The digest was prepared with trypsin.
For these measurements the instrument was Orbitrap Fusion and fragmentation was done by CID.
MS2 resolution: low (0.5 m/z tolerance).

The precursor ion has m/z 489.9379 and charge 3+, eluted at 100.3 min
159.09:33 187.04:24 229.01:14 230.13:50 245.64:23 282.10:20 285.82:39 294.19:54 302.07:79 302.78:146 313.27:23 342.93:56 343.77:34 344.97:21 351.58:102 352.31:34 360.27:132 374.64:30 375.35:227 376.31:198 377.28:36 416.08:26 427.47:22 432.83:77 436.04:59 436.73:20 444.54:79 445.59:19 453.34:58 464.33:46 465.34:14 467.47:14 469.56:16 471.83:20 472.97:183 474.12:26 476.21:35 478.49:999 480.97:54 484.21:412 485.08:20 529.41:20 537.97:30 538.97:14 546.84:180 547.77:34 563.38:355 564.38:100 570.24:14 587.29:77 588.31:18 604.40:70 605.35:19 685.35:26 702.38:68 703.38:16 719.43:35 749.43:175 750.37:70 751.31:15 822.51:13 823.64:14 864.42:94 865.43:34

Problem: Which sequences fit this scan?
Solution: (tmt)-AYVWDNNK(tmt) - 99%

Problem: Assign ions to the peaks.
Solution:
376.31  y1 +K(tmt)
604.40  y3 +NN
302.78  y3++
719.43  y4 +D
360.27  y4++
453.34  y5++ +W
464.33  b2 +(tmt)-AY
563.38  b3 +V
749.43  b4 +W
375.35  b4++
864.42  b5 +D
432.83  b5++
546.84  b7++ +NN
702.38  y4-NH3
484.21  precursor-H2O+++
159.09  W immonium
377.28  y1 isotope
465.34  b2 isotope
564.38  b3 isotope
605.35  y3 isotope
703.38  y4-NH3 isotope
750.37  b4 isotope
865.43  b5 isotope